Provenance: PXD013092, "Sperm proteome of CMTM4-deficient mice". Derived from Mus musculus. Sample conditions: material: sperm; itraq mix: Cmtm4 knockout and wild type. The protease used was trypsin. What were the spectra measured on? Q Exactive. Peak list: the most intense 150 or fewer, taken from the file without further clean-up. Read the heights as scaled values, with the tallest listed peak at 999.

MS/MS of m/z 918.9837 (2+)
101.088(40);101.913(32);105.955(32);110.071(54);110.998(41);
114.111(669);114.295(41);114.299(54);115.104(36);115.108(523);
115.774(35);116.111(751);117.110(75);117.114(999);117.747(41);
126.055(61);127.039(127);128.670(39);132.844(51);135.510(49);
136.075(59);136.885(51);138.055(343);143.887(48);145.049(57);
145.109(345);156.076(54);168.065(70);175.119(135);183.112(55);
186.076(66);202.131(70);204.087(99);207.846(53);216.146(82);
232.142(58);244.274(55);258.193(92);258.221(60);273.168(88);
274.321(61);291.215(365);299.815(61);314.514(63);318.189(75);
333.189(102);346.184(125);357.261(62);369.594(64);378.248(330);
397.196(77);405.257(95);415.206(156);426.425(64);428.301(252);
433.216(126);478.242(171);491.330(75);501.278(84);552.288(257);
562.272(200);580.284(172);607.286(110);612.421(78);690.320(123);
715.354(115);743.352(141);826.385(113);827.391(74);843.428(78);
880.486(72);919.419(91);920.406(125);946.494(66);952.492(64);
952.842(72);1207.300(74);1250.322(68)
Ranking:
- (+144.10)-GGSSFYTLTSSNISK(+144.10) (99%)
PTMs: an iTRAQ 4-plex tag on the N-terminus and an iTRAQ 4-plex tag on K15; Chemical formula: C75[13C]6H129N19[15N]2O27; Intensity explained: 58%; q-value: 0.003; Organism: Mus musculus
Assigned peaks:
117.114,reporter ion
116.111,reporter ion
114.111,reporter ion
115.108,reporter ion
291.215,y1
145.109,tag ion
378.248,y2
552.288,a5
562.272,b5-H2O
580.284,b5
415.206,b4-H2O
743.352,b6
433.216,b4
346.184,b3
715.354,a6
826.385,b7-H2O
491.330,y3
117.110,reporter ion
318.189,a3
827.391,b7-H2O M+1
880.486,y7
202.131,b1
136.075,imm Y
115.104,reporter ion